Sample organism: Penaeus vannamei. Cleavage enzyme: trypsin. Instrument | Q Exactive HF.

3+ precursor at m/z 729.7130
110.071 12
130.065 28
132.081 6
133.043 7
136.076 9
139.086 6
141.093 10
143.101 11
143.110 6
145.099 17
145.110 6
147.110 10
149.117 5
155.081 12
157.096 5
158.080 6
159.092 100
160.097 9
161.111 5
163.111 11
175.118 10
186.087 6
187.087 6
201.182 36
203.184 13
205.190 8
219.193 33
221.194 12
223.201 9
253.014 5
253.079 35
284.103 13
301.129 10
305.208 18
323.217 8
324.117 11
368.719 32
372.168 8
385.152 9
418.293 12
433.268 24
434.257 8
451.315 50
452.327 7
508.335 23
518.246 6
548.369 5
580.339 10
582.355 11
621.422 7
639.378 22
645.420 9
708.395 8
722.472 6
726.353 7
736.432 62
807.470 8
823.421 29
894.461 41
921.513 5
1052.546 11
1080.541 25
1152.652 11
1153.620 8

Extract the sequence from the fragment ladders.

The precursor appears at m/z 729.7130 with charge 3+; its neutral mass is 2186.117 Da.

y-ion ladder, read starting at the C-terminus, from H2O plus a proton (19.018):
y1 451.315: +432.297 = K(+304.21)
y2 582.355: +131.040 = M
y3 639.378: +57.023 = G
y4 736.432: +97.054 = P
y5 807.470: +71.038 = A
y6 921.513: +114.043 = N
Remaining mass between the last y ion and MH+: 1265.61 = a gap of unknown composition

The b series is read from the N-terminus and starts from a proton (1.007):
b1 433.268: +432.261 = Q with the terminal +304.21
b2 580.339: +147.071 = F
b3 708.395: +128.056 = Q
b4 823.421: +115.026 = D
b5 894.461: +71.040 = A
b6 1080.541: +186.080 = W

Between the cleavages of b 1080.541 and y 921.513, by the precursor mass: 186.08 = W

(itraq8)-QFQDAWWNAPGMK(itraq8) matches; calculated mass 2186.119 Da.

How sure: very strong
Matched peaks: internal PG = 155.081 | imm(W) = 159.092 | imm(W) 13C = 160.097 | internal NA = 186.087 | internal WN = 301.129 | y4++ = 368.719 | internal WNA = 372.168 | b1 = 433.268 | y1 = 451.315 | b2 = 580.339 | y2 = 582.355 | y3 = 639.378 | b3 = 708.395 | y4 = 736.432 | y5 = 807.470 | b4 = 823.421 | b5 = 894.461 | y6 = 921.513 | a6 = 1052.546 | b6 = 1080.541